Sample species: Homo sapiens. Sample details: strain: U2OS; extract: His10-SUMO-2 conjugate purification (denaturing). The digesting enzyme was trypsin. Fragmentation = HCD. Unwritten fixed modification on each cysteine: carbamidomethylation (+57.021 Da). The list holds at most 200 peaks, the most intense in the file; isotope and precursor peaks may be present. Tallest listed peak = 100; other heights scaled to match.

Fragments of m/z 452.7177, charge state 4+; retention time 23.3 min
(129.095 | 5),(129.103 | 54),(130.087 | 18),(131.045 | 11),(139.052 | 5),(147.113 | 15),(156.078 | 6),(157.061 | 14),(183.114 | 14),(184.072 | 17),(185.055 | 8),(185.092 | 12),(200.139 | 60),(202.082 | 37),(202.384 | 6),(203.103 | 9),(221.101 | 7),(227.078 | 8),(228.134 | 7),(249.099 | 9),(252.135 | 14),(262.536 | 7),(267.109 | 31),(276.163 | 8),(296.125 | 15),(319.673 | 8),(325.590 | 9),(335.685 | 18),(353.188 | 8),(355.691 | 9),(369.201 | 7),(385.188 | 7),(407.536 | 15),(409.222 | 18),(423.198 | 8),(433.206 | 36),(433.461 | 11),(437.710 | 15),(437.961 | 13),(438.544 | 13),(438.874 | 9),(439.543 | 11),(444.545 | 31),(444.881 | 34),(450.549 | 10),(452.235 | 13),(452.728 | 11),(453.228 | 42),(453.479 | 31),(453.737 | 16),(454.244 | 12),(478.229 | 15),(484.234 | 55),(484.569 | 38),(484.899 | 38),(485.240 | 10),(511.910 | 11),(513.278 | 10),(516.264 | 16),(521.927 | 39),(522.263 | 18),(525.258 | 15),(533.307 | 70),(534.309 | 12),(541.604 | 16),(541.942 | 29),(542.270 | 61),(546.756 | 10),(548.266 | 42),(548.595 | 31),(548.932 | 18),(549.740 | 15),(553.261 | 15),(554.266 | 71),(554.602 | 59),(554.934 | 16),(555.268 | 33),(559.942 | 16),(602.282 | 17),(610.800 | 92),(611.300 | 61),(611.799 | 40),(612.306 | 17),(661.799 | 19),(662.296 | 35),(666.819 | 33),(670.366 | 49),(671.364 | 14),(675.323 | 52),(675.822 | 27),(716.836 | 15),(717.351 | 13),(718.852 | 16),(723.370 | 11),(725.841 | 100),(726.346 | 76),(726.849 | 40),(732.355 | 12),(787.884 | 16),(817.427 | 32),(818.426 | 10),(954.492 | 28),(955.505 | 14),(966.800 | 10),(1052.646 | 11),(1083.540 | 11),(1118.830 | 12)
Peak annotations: 147.113 = y1, 533.307 = y4, 670.366 = y5, 335.685 = y5²⁺, 817.427 = y6, 409.222 = y6²⁺, 954.492 = y7, 1083.540 = y8, 542.270 = y8²⁺, 610.800 = y9²⁺, 407.536 = y9³⁺, 675.323 = y10²⁺, 450.549 = y10³⁺, 725.841 = y11²⁺, 484.234 = y11³⁺, 521.927 = y12³⁺, 559.942 = y13³⁺, 131.045 = b1, 129.103 = y1-H2O, 130.087 = y1-NH3, 602.282 = y9-NH3²⁺, 666.819 = y10-NH3²⁺, 716.836 = y11-H2O²⁺, 227.078 = b2-H2O, 200.139 = internal NL-CO, 228.134 = internal NL, 249.099 = internal EH-H2O, 267.109 = internal EH, 484.569 = y11³⁺ isotope, 484.899 = y11³⁺ 2nd isotope, 522.263 = y12³⁺ isotope, 534.309 = y4 isotope, 611.300 = y9²⁺ isotope, 611.799 = y9²⁺ 2nd isotope, 612.306 = y9²⁺ 3rd isotope, 671.364 = y5 isotope, 675.822 = y10²⁺ isotope, 726.346 = y11²⁺ isotope, 726.849 = y11²⁺ 2nd isotope, 818.426 = y6 isotope
Top hit: (+43.01)-SNLTEHEHFHTREK, probability 99%
PTMs: carbamylation on the N-terminus
Molecular formula: C76H114N26O26
Theoretical neutral mass: 1806.8398 Da
Precursor mass error: +1.1 ppm
Cleavages seen: 11 of 13
Source protein: Zinc finger protein OZF (ZNF146, Q15072)
Location: 29-42
Species: Homo sapiens
Neutral mass: 1806.842 Da
Order not fixed by the main ion series: T11-E13